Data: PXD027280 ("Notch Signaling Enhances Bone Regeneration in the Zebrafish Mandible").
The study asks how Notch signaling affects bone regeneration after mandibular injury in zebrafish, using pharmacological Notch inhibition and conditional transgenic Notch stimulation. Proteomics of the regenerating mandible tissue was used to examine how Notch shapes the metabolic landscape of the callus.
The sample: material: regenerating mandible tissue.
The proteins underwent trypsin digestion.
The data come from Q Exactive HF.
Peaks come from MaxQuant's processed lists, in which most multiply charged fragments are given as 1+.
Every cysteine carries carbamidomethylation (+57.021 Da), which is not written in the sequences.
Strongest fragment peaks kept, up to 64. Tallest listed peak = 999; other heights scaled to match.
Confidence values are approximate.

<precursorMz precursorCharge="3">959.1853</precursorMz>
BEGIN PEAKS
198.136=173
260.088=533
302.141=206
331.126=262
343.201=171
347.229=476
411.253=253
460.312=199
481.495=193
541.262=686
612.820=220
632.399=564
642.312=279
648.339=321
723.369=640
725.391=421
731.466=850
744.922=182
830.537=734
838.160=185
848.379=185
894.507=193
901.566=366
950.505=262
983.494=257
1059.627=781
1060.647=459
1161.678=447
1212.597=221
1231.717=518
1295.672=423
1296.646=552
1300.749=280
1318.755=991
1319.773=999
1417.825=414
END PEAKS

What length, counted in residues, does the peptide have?
30 amino acid residues.

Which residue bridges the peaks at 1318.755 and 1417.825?
The observed gap, 99.070, agrees with the residue mass of valine (V), 99.068.

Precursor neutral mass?
(m/z − 1.00728) × 3 = 2874.534 Da.

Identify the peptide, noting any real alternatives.
SGDAPITVNQLGAAYVSATTGAVVTALSLK
ID confidence: 99%

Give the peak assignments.
260.088 → b3
331.126 → b4
347.229 → y3
460.312 → y4
541.262 → b6
632.399 → y6
642.312 → b7
723.369 → b8-H2O
731.466 → y7
830.537 → y8
901.566 → y9
983.494 → b10
1059.627 → y11
1231.717 → y13
1295.672 → b14
1300.749 → y14-H2O
1318.755 → y14
1417.825 → y15

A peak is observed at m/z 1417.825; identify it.
Peak at m/z 1417.825, assigned y15: the last 15 residues (VSATTGAVVTALSLK), charge 1+.

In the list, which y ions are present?
y3, y4, y6, y7, y8, y9, y11, y13, y14 and y15.

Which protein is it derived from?
Sidoreflexin (sfxn3, A1L257), residues 137 to 166.

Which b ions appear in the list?
b3, b4, b6, b7, b10 and b14.